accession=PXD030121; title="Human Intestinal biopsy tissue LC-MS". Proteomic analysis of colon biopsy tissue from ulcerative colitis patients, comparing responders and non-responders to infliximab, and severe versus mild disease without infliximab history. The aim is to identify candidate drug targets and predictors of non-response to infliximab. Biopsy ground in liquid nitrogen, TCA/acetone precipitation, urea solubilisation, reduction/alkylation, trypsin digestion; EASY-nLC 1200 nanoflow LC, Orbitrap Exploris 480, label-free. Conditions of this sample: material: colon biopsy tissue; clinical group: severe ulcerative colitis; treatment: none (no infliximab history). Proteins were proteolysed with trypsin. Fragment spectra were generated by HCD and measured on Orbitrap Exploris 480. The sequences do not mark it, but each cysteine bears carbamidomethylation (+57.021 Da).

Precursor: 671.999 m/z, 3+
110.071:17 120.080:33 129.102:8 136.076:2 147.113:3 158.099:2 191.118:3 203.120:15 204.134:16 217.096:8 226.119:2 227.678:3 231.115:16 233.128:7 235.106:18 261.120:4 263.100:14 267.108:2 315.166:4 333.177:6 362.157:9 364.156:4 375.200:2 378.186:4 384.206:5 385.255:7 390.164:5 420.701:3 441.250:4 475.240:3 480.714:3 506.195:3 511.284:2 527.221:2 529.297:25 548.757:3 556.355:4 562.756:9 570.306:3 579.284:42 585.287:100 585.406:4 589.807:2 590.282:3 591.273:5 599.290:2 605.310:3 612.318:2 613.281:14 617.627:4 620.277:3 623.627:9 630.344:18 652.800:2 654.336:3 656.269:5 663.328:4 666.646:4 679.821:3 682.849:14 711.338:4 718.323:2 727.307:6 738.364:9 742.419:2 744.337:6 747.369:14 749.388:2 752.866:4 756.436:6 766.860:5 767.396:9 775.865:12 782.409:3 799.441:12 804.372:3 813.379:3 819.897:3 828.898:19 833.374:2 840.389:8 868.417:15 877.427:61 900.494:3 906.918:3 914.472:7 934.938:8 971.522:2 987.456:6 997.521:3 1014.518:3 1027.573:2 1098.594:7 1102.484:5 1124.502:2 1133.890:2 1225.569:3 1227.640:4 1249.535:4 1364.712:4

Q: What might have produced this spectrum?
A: MVMIQDGPQNTGADK[+43.0058]PLR
Match confidence: 0.90

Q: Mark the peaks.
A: 203.120 -> a2, 231.115 -> b2, 362.157 -> b3, 385.255 -> y3, 475.240 -> b4, 556.355 -> y4, 585.287 -> b5-H2O, 718.323 -> b6, 742.419 -> y6, 782.409 -> y7-NH3, 799.441 -> y7, 900.494 -> y8

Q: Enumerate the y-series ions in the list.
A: y3, y4, y6, y7 and y8.

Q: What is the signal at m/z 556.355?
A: m/z 556.355 = y4; the last 4 residues (KPLR), charge 1+.

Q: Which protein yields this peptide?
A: Far upstream element-binding protein 1 (FUBP1, Q96AE4), residues 219 to 236.